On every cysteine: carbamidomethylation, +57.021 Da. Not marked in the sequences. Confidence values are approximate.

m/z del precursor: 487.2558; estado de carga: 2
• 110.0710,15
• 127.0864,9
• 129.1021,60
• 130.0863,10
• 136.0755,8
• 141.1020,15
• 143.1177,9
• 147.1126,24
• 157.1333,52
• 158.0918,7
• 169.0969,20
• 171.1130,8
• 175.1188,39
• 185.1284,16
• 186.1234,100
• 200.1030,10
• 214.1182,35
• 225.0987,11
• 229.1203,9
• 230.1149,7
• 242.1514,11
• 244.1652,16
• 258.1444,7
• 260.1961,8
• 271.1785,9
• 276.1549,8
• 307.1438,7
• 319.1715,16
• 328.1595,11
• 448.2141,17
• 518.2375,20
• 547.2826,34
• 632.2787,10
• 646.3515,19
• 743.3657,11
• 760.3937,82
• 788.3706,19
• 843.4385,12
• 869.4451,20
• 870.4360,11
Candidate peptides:
1. NVNVVEGSR [near certain]
Modifications: none
Formula: C39H68N14O15
Mass error: -1.9 ppm
Matched intensity: 46%
Observed mass: 972.497 Da
Ion assignments: 186.1234 a2; 760.3937 y7; 175.1188 y1; 214.1182 b2; 547.2826 y5; 646.3515 y6; 448.2141 y4; 319.1715 y3; 743.3657 y7-NH3; 328.1595 b3; 158.0918 y1-NH3

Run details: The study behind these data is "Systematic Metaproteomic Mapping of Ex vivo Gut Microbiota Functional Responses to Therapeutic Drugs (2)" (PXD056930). Conditions of this sample: organism: human gut metagenome; material: feces (ex vivo cultured gut microbiota). The protein sample was treated with trypsin for digestion. Fragmentation by HCD; spectra measured on Orbitrap Exploris 480.